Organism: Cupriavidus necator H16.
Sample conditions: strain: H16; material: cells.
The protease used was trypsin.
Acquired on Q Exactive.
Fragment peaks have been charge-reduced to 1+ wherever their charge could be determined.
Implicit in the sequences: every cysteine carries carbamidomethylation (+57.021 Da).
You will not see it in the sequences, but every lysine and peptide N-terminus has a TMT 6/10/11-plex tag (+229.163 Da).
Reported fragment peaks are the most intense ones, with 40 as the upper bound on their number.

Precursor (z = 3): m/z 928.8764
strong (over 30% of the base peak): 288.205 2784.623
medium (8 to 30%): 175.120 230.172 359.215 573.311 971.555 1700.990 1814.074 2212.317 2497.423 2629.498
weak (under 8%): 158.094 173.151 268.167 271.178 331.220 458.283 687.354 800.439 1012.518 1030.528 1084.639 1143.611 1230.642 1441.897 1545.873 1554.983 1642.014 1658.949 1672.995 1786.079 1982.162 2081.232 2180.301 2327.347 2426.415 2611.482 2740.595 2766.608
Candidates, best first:
1) EVDGGLETLSLKLPAVVTTDLR (prob. 0.99)
Formula: C118[13C]8H216N28[15N]2O39 | Mass error: +0.8 ppm | Explained intensity: 89% | Source protein: Electron transfer flavoprotein subunit beta (fixA, Q0KDG0) | Location: 158-179 | Species: Cupriavidus necator | Neutral mass: 2783.607 Da | Order not fixed by the main ion series: E7-T8, P14-A15, T18-D20
Interpreted peaks:
  158.094 y1-NH3
  175.120 y1
  230.172 whole tag
  268.167 internal PAV
  271.178 y2-NH3
  288.205 y2
  331.220 a1
  359.215 b1
  458.283 b2
  573.311 b3
  687.354 b5
  800.439 b6
  971.555 y9
  1012.518 b8-H2O
  1030.528 b8
  1084.639 y10
  1143.611 b9
  1230.642 b10
  1441.897 y11
  1554.983 y12
  1642.014 y13
  1672.995 a12
  1700.990 b12
  1786.079 a13
  1814.074 b13
  1982.162 b15
  2081.232 b16
  2180.301 b17
  2212.317 y19
  2327.347 y20
  2426.415 y21
  2497.423 b20
  2784.623 parent